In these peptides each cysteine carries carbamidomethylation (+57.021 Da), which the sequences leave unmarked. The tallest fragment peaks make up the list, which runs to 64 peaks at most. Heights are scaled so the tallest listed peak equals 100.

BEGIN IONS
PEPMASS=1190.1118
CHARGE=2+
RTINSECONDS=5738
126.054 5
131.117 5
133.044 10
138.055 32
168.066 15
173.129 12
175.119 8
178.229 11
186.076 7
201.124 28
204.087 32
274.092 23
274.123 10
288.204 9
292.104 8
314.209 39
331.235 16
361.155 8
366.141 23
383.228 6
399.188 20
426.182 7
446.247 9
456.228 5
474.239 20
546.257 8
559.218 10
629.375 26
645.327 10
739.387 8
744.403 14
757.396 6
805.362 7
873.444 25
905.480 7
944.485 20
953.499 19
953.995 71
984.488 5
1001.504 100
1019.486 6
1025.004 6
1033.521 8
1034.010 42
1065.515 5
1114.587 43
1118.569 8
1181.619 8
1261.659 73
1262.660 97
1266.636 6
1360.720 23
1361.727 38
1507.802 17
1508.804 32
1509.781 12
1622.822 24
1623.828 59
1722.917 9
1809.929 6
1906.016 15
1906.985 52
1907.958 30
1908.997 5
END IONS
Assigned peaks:
y1 +R: 175.119
y2 +L: 288.204
y6: 629.375
y7 +D: 744.403
y8 +E: 873.444
y9 +A: 944.485
y10 +G: 1001.504
y11 +L: 1114.587
y12 +F: 1261.659
y13 +V: 1360.720
y14 +F: 1507.802
y15 +D: 1622.822
y18^2 +PSV: 953.499
b2 +SL: 201.124
b3 +L: 314.209
b4 +C: 474.239
b7 +PSV: 757.396
b9 +DF: 1019.486
b10 +V: 1118.569
y19-NH3^2: 1025.004
b4-H2O: 456.228
b7-H2O: 739.387
a2: 173.129
a4: 446.247
LC internal: 274.123
PSVD internal: 399.188
PSVDF internal: 546.257
PSVDFV internal: 645.327
Imm-C(cam): 133.044
y12 13C: 1262.660
y13 13C: 1361.727
Hits:
1. SLLCPSVDFVFLGAEDGGQVLR	99%
Mods: only the fixed ones; Precursor error: +6.3 ppm; Intensity explained: 56%; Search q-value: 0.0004; From protein: Alpha-2-macroglobulin (A2M, Q7SIH1); Residues: 919-940; Neutral mass: 2378.209 Da; Cleavage: one end was not made by the enzyme; Residues whose order the peaks leave open: S1-L2, P5-V7, G17-V20

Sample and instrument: The material is from Mus musculus. Conditions of this sample: strain: MIN6; material: small extracellular vesicles from beta cells; treatment: pro-inflammatory cytokines. Proteins were subjected to digestion with trypsin. The fragmentation method was HCD, and the measurements were made on Orbitrap Fusion Lumos.